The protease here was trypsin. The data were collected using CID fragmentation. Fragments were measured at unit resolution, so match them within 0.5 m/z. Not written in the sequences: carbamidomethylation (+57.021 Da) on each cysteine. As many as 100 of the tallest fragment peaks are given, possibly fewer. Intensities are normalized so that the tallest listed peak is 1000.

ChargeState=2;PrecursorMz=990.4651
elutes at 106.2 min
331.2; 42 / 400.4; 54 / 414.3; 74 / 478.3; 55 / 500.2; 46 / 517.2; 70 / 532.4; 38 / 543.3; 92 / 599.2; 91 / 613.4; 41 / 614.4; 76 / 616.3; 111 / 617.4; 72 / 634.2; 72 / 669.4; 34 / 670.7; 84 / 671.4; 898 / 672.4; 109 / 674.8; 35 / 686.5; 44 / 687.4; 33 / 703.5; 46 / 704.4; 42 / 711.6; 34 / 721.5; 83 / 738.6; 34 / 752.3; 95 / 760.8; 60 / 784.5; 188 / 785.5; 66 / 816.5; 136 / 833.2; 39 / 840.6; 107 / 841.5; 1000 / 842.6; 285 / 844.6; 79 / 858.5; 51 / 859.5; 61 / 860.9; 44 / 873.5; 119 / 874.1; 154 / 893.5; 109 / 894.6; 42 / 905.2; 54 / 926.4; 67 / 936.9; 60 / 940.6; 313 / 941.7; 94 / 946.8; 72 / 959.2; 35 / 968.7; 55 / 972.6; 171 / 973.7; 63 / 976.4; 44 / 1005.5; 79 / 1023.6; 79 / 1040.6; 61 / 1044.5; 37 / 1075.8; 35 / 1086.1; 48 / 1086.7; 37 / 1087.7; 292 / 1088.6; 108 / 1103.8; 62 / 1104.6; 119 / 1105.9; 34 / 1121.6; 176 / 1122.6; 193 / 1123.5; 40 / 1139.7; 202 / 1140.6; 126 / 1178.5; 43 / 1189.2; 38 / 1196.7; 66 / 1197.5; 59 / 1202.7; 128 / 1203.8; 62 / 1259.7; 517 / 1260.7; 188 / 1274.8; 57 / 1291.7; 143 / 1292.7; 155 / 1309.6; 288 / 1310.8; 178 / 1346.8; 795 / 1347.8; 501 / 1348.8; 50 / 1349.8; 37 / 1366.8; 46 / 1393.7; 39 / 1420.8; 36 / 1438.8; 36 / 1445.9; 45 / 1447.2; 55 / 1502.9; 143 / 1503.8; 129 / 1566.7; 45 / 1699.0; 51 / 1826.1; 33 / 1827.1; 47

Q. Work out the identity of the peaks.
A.
* 414.3 = y3
* 543.3 = y4
* 614.4 = y5
* 671.4 = y6
* 784.5 = y7
* 841.5 = y8
* 940.6 = y9
* 1087.7 = y10
* 1202.7 = y11
* 1259.7 = y12
* 1346.8 = y13
* 1445.9 = y14
* 1502.9 = y15
* 752.3 = y15++
* 816.5 = y16++
* 873.5 = y17++
* 478.3 = b4
* 634.2 = b6
* 721.5 = b7
* 893.5 = b9
* 1040.6 = b10
* 1139.7 = b11
* 1196.7 = b12
* 1309.6 = b13
* 1366.8 = b14
* 1566.7 = b16
* 331.2 = b3-H2O
* 616.3 = b6-H2O
* 703.5 = b7-H2O
* 1023.6 = b10-NH3
* 1121.6 = b11-H2O
* 1122.6 = b11-NH3
* 1291.7 = b13-H2O
* 1292.7 = b13-NH3
* 1420.8 = b15-NH3
* 672.4 = y6 M+1
* 785.5 = y7 M+1
* 842.6 = y8 M+1
* 894.6 = b9 M+1
* 941.7 = y9 M+1
* 1088.6 = y10 M+1
* 1123.5 = b11-NH3 M+1
* 1140.6 = b11 M+1
* 1197.5 = b12 M+1
* 1203.8 = y11 M+1
* 1260.7 = y12 M+1
* 1310.8 = b13 M+1
* 1347.8 = y13 M+1
* 1503.8 = y15 M+1

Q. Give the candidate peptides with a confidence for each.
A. SFNEGVSGDFVGIGAEMQK[Label:13C(6)15N(2)] - 99%

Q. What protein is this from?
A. Probable CtpA-like serine protease (SAV1420, Q99U67), residues 126 to 144.